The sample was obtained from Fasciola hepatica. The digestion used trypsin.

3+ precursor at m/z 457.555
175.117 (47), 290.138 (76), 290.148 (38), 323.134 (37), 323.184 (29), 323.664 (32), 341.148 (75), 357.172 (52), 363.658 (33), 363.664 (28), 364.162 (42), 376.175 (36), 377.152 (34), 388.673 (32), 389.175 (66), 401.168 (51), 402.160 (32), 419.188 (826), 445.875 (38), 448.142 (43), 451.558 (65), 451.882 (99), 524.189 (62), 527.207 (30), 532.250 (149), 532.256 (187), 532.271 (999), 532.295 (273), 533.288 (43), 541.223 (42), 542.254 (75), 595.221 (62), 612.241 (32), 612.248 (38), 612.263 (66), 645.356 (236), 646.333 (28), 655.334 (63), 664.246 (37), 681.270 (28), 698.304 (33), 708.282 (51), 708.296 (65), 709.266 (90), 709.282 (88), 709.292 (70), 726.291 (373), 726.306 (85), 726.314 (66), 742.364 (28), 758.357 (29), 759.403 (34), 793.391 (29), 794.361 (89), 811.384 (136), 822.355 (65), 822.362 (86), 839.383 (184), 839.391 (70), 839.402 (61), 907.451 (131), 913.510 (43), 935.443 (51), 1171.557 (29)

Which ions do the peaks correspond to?
- 175.12: y1
- 290.15: y2
- 419.19: y3
- 532.27: y4
- 645.36: y5
- 323.18: y5++
- 759.40: y6
- 1171.56: y10
- 541.22: b5
- 612.26: b6
- 726.31: b7
- 363.66: b7++
- 839.38: b8
- 402.16: y3-NH3
- 742.36: y6-NH3
- 376.18: b4-H2O
- 377.15: b4-NH3
- 524.19: b5-NH3
- 595.22: b6-NH3
- 708.28: b7-H2O
- 709.27: b7-NH3
- 822.36: b8-NH3
- 935.44: b9-NH3
- 532.26: b10-H2O++
- 698.30: a7
- 451.56: prec-H2O+++
- 451.88: prec-NH3+++

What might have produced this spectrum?
* QAHGM(+15.99)ANILEDR | 99%